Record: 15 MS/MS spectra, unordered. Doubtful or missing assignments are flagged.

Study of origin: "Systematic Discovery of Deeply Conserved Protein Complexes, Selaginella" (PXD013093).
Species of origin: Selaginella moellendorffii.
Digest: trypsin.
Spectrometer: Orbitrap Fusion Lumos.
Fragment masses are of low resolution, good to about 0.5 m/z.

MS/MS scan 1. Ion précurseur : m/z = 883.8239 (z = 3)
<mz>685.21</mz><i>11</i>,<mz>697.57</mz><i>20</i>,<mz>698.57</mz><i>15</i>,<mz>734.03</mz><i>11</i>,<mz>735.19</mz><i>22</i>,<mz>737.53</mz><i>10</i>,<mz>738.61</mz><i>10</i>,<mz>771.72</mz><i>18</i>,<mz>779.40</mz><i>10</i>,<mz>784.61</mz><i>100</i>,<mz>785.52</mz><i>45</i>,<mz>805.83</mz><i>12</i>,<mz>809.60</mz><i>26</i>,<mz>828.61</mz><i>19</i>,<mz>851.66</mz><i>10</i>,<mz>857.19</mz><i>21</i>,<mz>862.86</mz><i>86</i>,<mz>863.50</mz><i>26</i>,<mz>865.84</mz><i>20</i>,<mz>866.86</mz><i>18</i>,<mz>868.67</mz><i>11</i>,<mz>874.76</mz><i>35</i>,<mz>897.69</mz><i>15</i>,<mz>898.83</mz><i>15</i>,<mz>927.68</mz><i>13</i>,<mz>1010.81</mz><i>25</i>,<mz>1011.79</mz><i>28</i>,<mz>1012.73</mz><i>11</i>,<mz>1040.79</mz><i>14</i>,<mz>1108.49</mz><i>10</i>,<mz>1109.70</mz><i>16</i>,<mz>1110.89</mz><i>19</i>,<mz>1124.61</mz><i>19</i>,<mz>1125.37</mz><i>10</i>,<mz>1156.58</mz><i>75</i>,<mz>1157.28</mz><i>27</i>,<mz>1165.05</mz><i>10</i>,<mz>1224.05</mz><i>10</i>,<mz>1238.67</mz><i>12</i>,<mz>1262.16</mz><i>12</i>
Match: KPIPSIYNNVLQELLVQQHLM[Oxidation]R
Match confidence: probable
Lower-ranked matches: nothing close
Chemical formula: C119H197N33O33S
Intensity explained: 20%
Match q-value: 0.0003
From protein: Uncharacterized protein (SELMODRAFT_122474, D8SQ91)
Taxon: Selaginella moellendorffii
Fragment matches:
805.83	b14^2
828.61	y6
927.68	y7
1040.79	y8
1108.49	b19^2
1109.70	b10-NH3
1156.58	y19^2
1165.05	b20^2
1238.67	b21^2

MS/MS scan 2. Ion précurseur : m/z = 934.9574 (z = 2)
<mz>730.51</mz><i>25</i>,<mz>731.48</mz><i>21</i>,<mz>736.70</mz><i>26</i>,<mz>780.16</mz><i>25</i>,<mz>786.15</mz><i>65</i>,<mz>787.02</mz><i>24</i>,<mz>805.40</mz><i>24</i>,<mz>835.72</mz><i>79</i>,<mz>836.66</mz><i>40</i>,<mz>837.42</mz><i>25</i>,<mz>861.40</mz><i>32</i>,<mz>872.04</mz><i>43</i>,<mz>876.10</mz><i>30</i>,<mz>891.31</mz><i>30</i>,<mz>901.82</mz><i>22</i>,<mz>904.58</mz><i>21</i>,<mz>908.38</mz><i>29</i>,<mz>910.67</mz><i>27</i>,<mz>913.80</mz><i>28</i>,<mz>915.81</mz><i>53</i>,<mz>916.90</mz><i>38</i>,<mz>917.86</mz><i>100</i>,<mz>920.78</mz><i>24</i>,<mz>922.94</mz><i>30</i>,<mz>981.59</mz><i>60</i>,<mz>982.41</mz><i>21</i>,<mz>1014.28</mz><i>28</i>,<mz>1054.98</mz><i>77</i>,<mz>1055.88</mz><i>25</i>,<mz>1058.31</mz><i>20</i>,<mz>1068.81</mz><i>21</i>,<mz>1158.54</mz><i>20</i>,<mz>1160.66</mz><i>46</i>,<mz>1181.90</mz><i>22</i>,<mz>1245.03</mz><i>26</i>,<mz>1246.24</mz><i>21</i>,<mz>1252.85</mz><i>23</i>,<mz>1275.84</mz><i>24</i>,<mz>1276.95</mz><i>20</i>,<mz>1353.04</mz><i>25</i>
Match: NGTASYSADSGVIEAWIK
Match confidence: possible
Lower-ranked matches: nothing close
Fragment matches:
915.81	y8
916.90	y8+i
1275.84	y12
1276.95	y12+i

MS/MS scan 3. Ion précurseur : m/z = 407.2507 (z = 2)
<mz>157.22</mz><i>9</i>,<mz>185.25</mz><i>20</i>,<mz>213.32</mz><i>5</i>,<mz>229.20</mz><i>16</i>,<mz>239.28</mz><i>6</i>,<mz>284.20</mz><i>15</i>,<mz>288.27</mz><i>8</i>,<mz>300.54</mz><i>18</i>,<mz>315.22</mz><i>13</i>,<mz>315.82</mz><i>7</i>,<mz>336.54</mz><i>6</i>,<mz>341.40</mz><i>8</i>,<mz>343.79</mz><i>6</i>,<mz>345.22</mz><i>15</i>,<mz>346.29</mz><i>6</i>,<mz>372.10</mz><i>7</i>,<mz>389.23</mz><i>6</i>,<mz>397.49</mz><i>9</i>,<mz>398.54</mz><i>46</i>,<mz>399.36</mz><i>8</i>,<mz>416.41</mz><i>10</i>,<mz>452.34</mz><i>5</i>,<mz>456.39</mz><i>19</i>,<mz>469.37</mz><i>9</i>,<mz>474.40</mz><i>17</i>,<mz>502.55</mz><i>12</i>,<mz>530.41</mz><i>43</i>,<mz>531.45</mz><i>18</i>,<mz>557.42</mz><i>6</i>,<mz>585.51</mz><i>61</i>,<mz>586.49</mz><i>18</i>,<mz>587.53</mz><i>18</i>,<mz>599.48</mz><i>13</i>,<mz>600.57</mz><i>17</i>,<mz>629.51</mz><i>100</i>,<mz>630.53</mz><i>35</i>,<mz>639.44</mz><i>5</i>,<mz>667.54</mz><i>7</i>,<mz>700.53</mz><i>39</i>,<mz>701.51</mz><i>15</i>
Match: ALVNAGLR
Match confidence: confident
Lower-ranked matches: nothing close
Chemical formula: C35H64N12O10
Intensity explained: 50%
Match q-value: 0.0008
From protein: 2Fe-2S ferredoxin-type domain-containing protein (SELMODRAFT_104354, D8RBK4)
Taxon: Selaginella moellendorffii
Fragment matches:
157.22	a2 or y1-H2O
185.25	b2
284.20	b3
288.27	y2
315.22	y6^2
345.22	y3
398.54	prec-H2O^2
416.41	y4
452.34	b5-NH3
469.37	b5
530.41	y5
531.45	y5+i
629.51	y6
630.53	y6+i
639.44	b7

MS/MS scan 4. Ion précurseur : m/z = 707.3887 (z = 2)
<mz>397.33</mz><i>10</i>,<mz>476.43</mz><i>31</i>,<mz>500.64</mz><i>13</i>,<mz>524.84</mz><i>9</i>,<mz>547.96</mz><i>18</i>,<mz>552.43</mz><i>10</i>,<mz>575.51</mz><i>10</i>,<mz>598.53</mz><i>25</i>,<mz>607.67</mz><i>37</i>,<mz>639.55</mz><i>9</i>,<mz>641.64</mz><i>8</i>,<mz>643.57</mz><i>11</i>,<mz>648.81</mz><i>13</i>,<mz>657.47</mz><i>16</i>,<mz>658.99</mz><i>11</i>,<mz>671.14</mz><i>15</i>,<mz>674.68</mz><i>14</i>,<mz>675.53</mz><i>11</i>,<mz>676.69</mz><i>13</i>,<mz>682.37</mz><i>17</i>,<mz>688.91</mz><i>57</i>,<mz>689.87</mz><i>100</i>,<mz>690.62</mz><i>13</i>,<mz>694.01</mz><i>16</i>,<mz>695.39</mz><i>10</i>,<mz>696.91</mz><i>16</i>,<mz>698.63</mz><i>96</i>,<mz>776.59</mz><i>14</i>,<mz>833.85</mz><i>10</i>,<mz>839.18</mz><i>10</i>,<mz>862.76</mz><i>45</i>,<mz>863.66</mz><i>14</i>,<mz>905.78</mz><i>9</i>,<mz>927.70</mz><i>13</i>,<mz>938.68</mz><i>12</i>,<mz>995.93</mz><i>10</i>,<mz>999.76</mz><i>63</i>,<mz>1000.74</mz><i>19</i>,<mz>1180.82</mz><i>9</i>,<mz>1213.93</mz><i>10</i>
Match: TVTLHSSLVGNASK
Match confidence: confident
Lower-ranked matches: nothing close
Chemical formula: C60H104N18O21
Intensity explained: 46%
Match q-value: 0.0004
Fragment matches:
397.33	b4-H2O
476.43	y5
500.64	y10^2
552.43	b5
575.51	y6
607.67	y12^2
639.55	b6
698.63	prec-H2O^2
862.76	y9
863.66	y9+i
938.68	b9
999.76	y10
1000.74	y10+i
1180.82	b12
1213.93	y12

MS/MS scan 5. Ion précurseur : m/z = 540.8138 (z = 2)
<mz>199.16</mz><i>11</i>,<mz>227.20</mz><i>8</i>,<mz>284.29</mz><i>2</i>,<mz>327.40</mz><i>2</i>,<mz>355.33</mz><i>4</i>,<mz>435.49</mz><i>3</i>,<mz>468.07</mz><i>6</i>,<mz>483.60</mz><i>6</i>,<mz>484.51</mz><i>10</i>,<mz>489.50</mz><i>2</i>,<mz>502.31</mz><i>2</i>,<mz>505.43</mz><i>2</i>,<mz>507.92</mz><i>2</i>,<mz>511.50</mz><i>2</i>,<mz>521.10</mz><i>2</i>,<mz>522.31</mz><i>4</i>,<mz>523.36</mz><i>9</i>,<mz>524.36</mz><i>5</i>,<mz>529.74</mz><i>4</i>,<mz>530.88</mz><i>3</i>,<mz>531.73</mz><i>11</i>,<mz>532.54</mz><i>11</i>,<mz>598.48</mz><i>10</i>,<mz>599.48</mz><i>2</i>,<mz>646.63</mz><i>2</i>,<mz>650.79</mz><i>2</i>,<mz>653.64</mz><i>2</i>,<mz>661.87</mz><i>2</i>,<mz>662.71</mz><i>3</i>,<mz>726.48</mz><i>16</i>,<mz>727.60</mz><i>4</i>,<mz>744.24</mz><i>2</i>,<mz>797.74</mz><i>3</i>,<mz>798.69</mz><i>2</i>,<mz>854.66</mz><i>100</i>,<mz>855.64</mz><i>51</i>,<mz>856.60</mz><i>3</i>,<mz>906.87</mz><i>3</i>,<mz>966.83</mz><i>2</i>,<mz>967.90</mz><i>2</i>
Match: LIGAQYFLR
Match confidence: confident
Lower-ranked matches: nothing close
Chemical formula: C52H81N13O12
Intensity explained: 78%
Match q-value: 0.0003
From protein: Peptidase S8/S53 domain-containing protein (SELMODRAFT_267609, D8RQM6)
Taxon: Selaginella moellendorffii
Fragment matches:
199.16	a2
227.20	b2
327.40	a4
355.33	b4
435.49	y3
483.60	b5
484.51	y8^2
531.73	prec-H2O^2
598.48	y4
599.48	y4+i
646.63	b6
726.48	y5
727.60	y5+i
797.74	y6
798.69	y6+i
854.66	y7
855.64	y7+i
906.87	b8
967.90	y8

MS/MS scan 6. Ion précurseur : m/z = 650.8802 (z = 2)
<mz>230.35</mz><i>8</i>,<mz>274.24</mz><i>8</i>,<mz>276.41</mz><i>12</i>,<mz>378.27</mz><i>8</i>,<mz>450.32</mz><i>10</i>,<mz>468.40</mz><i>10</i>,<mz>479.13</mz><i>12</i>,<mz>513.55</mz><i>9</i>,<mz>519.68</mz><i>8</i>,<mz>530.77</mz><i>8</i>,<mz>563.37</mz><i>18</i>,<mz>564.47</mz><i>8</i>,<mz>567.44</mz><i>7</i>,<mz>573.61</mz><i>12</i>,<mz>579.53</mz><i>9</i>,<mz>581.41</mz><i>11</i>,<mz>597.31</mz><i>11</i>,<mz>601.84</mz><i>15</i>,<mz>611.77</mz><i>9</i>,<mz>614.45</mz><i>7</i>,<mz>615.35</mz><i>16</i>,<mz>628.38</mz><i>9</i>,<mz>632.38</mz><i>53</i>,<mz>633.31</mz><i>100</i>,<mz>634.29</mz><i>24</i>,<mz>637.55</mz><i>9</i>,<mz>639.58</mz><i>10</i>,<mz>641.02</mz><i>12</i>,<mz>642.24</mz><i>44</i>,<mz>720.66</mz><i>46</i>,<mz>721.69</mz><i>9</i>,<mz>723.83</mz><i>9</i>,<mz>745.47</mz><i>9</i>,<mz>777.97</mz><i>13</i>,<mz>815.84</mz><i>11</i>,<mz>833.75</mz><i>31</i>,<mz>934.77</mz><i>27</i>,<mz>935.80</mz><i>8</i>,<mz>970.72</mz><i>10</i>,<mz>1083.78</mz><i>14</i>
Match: [Gln->pyro-Glu]-QIAATIFELIAK
Match confidence: confident
Lower-ranked matches: nothing close
Chemical formula: C62H101N13O17
Intensity explained: 35%
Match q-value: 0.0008
From protein: Enoyl reductase (ER) domain-containing protein (SELMODRAFT_271100, D8RU69)
Taxon: Selaginella moellendorffii
Fragment matches:
450.32	b5-H2O
468.40	b5
573.61	y5
581.41	b6
642.24	prec-H2O^2
720.66	y6
721.69	y6+i
833.75	y7
934.77	y8
935.80	y8+i
970.72	b9
1083.78	b10

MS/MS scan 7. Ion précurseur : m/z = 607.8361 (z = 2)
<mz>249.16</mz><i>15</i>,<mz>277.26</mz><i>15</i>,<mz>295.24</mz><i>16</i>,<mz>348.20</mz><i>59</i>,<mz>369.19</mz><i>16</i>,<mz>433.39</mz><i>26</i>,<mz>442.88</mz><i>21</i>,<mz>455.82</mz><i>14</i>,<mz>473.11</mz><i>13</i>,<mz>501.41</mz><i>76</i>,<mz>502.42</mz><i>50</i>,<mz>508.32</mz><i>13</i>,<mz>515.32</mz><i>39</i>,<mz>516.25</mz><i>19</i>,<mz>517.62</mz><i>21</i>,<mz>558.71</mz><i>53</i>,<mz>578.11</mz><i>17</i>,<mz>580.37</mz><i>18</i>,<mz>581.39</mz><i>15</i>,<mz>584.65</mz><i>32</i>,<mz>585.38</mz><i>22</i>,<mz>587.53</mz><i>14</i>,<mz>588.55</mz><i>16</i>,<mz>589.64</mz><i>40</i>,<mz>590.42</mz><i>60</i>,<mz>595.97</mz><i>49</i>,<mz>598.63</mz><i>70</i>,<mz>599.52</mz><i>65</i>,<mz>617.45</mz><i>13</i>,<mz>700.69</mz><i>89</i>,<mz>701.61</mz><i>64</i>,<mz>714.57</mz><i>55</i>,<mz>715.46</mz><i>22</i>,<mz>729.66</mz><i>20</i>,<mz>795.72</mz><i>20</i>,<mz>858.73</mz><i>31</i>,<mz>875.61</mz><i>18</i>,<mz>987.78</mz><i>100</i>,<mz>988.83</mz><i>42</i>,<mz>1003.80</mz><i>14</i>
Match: VKEEIDPSGLK
Match confidence: confident
Lower-ranked matches: nothing close
Chemical formula: C53H91N13O19
Intensity explained: 29%
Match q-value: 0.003
From protein: Probable N-acetyl-gamma-glutamyl-phosphate reductase, chloroplastic (SELMODRAFT_268455, D8SDJ9)
Taxon: Selaginella moellendorffii
Fragment matches:
501.41	y5
558.71	y10^2
714.57	b6
715.46	b6+i
729.66	y7
858.73	y8
987.78	y9
988.83	y9+i

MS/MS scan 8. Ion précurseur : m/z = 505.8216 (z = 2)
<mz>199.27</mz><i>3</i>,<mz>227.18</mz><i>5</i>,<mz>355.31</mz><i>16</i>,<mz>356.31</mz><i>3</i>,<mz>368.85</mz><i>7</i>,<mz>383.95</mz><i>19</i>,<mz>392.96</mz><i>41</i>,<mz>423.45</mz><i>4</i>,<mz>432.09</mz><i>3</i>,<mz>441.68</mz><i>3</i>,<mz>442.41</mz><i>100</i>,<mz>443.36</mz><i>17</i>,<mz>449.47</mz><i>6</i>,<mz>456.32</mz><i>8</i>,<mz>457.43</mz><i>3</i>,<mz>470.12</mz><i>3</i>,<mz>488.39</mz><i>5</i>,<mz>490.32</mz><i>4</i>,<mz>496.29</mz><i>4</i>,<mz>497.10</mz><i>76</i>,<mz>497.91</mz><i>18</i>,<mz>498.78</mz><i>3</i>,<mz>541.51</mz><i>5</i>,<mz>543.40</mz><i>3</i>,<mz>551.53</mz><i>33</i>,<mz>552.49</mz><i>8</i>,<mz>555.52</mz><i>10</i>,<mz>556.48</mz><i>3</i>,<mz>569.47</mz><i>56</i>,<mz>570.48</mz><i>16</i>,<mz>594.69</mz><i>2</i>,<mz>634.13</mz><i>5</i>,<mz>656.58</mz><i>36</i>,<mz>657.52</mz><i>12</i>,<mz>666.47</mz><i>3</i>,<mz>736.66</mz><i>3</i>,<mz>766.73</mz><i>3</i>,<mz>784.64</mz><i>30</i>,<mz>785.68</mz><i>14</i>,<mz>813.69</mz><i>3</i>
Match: ILQTIPLGR
Match confidence: confident
Lower-ranked matches: nothing close
Chemical formula: C46H83N13O12
Intensity explained: 86%
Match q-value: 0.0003
Fragment matches:
199.27	a2
227.18	b2
355.31	b3
356.31	b3+i
383.95	y7-H2O^2
392.96	y7^2
442.41	y4
443.36	y4+i
449.47	y8^2
456.32	b4
497.10	prec-H2O^2
541.51	a5
551.53	b5-H2O
555.52	y5
556.48	y5+i
569.47	b5
570.48	b5+i
656.58	y6
657.52	y6+i
666.47	b6
784.64	y7
785.68	y7+i

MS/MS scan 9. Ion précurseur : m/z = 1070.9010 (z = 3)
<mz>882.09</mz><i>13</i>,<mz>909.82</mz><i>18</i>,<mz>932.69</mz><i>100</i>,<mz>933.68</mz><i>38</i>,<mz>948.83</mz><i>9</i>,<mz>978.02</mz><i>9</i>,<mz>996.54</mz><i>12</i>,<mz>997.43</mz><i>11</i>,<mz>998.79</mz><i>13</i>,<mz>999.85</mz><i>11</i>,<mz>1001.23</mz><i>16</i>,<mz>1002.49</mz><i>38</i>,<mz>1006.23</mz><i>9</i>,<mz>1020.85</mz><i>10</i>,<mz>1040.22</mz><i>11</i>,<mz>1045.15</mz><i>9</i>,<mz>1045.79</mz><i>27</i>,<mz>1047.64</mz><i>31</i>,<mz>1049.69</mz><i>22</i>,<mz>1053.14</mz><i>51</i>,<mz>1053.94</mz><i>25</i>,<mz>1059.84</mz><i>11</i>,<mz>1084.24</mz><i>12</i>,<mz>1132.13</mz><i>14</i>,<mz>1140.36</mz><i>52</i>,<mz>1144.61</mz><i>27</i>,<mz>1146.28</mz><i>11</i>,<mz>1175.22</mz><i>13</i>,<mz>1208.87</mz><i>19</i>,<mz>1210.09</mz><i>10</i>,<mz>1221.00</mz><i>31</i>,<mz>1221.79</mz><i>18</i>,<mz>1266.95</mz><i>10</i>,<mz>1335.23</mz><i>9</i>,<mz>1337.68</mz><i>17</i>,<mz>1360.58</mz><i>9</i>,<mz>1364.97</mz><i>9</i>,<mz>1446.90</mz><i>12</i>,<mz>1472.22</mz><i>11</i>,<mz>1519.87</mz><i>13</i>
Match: VAGFFAETIQGVGGAVELAQGYLPAAYEIIR
Match confidence: possible
Lower-ranked matches: nothing close
Fragment matches:
909.82	b19^2
932.69	y8
933.68	y8+i
1002.49	b21^2
1045.79	y9 or y20^2
1047.64	b10-NH3
1140.36	b23^2
1208.87	y10
1221.00	b12
1446.90	y13-H2O

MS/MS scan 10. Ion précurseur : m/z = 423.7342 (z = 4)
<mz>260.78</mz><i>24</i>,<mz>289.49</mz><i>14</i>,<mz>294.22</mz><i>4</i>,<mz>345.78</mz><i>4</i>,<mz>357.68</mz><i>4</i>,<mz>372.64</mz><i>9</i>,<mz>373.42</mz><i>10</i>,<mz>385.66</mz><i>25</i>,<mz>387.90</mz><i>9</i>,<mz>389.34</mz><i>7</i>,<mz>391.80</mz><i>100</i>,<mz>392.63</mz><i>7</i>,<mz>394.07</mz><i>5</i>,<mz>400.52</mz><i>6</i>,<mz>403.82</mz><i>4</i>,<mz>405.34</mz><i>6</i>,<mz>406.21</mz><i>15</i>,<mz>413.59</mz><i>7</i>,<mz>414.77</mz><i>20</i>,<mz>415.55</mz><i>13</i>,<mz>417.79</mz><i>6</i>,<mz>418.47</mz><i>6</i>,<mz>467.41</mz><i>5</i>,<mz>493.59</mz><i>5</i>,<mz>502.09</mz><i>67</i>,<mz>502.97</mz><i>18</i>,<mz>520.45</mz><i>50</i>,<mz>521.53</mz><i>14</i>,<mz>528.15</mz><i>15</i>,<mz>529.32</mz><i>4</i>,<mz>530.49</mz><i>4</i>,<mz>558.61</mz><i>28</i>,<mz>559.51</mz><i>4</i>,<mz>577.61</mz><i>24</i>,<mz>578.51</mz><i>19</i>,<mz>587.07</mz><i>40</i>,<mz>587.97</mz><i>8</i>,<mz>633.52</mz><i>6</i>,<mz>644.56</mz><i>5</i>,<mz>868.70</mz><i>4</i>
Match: KSPHNPIIDLGPEFK
Match confidence: probable
Lower-ranked matches: nothing close
Chemical formula: C78H122N20O22
Intensity explained: 62%
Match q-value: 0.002
Fragment matches:
260.78	y4^2
289.49	y5^2
294.22	y2
345.78	y6^2
372.64	b10^3
387.90	b7^2
391.80	b11^3
405.34	y3-H2O
406.21	y3-NH3
502.09	b9^2
520.45	y4
521.53	y4+i
558.61	b10^2
587.07	b11^2

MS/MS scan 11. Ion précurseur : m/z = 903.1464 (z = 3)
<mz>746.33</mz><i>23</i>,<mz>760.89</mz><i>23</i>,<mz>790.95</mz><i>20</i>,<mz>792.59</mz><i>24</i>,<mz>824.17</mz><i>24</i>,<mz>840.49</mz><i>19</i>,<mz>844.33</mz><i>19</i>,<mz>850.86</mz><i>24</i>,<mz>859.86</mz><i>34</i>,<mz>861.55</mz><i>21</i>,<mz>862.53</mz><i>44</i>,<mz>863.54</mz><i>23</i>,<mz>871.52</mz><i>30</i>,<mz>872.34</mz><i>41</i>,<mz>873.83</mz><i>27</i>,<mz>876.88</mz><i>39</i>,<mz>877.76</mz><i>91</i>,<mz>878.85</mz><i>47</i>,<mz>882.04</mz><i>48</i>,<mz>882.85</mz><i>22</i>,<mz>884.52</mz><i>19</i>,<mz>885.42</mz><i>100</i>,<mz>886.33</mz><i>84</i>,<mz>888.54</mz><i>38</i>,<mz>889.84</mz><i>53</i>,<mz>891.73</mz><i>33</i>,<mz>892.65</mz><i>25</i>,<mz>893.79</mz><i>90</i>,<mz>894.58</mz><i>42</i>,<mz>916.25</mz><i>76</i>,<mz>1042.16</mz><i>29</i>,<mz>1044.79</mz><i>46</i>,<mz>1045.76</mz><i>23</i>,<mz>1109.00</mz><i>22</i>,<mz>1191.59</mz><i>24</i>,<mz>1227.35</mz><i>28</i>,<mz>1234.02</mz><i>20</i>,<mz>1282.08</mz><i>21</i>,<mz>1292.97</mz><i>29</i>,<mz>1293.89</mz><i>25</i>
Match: VRPGAVTPVPPGSSITFGDEHLAQFK
Match confidence: possible
Lower-ranked matches: nothing close
Fragment matches:
877.76	b9
878.85	b9+i
916.25	y17^2
1044.79	y9
1045.76	y9+i
1191.59	y10
1292.97	y11
1293.89	y11+i

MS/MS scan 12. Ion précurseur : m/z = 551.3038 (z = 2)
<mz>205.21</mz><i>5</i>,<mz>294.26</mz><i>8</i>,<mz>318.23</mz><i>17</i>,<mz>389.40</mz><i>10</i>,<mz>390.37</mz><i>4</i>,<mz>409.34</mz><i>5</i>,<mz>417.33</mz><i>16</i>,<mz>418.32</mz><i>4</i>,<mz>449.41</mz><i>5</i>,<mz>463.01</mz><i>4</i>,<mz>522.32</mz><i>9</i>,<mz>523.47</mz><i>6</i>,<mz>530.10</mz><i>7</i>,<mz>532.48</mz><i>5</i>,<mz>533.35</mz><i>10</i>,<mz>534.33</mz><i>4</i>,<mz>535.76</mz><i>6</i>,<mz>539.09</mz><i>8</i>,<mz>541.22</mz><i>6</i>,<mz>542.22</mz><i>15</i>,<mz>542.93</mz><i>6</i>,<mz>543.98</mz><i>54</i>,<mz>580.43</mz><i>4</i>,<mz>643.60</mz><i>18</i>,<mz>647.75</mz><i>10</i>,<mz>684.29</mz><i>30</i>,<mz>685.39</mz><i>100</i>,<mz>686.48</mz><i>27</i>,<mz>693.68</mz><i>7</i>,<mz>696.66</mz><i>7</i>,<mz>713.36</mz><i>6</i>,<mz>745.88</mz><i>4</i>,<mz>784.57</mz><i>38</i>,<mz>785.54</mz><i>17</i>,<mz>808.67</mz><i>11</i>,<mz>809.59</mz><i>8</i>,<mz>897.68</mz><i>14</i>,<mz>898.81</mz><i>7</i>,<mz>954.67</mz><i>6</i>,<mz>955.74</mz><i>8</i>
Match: FGLVYIDFK
Match confidence: confident
Lower-ranked matches: nothing close
Chemical formula: C56H80N10O13
Intensity explained: 62%
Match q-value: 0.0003
Fragment matches:
205.21	b2
294.26	y2
318.23	b3
389.40	a4
409.34	y3
417.33	b4
418.32	b4+i
449.41	y7^2
522.32	y4
542.22	prec-H2O^2
580.43	b5
685.39	y5
686.48	y5+i
693.68	b6
784.57	y6
785.54	y6+i
808.67	b7
897.68	y7
898.81	y7+i
954.67	y8
955.74	b8

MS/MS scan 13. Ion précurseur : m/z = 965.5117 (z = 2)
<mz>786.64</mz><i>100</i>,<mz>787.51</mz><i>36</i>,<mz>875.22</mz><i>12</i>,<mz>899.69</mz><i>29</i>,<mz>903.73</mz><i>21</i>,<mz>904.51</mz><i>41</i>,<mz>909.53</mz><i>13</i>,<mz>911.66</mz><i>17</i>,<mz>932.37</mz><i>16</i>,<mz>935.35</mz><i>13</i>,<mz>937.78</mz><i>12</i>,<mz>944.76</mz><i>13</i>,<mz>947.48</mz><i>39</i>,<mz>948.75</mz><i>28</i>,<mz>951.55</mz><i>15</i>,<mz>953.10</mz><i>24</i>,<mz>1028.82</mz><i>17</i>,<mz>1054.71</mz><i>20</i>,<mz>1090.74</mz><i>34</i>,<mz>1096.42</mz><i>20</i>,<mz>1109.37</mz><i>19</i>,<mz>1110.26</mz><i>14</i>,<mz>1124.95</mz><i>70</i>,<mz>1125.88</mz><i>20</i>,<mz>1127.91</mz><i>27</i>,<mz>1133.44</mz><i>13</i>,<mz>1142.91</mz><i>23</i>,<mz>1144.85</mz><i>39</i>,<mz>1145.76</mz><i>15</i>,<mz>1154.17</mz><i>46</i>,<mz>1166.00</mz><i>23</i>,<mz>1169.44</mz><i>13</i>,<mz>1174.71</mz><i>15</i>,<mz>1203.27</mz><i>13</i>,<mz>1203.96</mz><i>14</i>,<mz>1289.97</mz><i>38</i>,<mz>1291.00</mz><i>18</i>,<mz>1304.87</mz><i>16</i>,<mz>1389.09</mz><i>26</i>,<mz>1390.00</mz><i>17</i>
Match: GQAWVVFNEIPAATSALR
Match confidence: probable
Lower-ranked matches: nothing close
Chemical formula: C88H136N24O25
Intensity explained: 36%
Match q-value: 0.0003
Fragment matches:
786.64	y8
787.51	y8+i
899.69	y9
1028.82	y10
1142.91	y11
1144.85	b10
1145.76	b10+i
1289.97	y12
1291.00	y12+i
1389.09	y13
1390.00	y13+i

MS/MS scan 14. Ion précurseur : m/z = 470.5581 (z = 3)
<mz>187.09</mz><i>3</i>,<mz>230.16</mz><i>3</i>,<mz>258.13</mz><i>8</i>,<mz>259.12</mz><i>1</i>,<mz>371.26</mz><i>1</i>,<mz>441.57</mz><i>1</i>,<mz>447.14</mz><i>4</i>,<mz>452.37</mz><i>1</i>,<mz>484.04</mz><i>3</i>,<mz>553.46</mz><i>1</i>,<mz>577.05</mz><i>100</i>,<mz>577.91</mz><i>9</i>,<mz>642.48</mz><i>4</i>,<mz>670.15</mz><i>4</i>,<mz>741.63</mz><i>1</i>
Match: AWGEYHIYASGR
Match confidence: probable
Lower-ranked matches: nothing close
Chemical formula: C65H88N18O18
Intensity explained: 84%
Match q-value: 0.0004
Fragment matches:
230.16	a2
258.13	b2
447.14	y11^3
484.04	y8^2
577.05	y10^2
670.15	y11^2

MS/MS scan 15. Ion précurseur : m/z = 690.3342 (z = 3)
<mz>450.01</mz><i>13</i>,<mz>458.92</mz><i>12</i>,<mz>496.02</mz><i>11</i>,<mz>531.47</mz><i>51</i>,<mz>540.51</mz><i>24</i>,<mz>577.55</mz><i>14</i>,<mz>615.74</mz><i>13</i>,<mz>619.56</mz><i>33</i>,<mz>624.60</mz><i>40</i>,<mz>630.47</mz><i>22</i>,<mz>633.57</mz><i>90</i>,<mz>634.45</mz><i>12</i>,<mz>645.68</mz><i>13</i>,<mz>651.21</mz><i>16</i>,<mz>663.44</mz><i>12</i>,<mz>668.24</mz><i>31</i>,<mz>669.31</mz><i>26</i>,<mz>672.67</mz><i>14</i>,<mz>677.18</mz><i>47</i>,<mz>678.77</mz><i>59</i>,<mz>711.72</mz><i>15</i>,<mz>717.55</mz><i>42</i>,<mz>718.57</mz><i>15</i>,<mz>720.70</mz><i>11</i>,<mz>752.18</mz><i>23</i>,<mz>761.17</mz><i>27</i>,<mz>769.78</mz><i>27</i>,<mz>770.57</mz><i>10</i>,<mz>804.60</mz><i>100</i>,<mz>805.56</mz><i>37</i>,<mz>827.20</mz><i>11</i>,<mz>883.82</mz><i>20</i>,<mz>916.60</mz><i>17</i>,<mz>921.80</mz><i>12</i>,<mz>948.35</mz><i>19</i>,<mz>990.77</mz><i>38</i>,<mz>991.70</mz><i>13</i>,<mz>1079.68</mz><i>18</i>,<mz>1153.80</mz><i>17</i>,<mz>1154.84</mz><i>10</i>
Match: ARNPQTTM[Oxidation]YWSSVNLER
Match confidence: confident
Lower-ranked matches: nothing close
Chemical formula: C88H137N27O29S
Intensity explained: 75%
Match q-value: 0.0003
From protein: Uncharacterized protein (SELMODRAFT_428388, D8T2M9)
Taxon: Selaginella moellendorffii
Fragment matches:
450.01	b8-H2O^2
458.92	b8^2
496.02	y8^2
531.47	y4
540.51	b9^2
577.55	y9^2
624.60	b10-H2O^2
630.47	y5
633.57	b10^2
651.21	y10^2
677.18	b11^2
711.72	b12-H2O^2
717.55	y6
718.57	y6+i
720.70	b12^2
752.18	y12^2
761.17	b13-H2O^2
804.60	y7
805.56	y7+i
827.20	b14^2
883.82	b15^2
916.60	b8
921.80	y15^2
948.35	b16^2
990.77	y8 or y16-H2O^2
1079.68	b9
1153.80	y9
1154.84	y9+i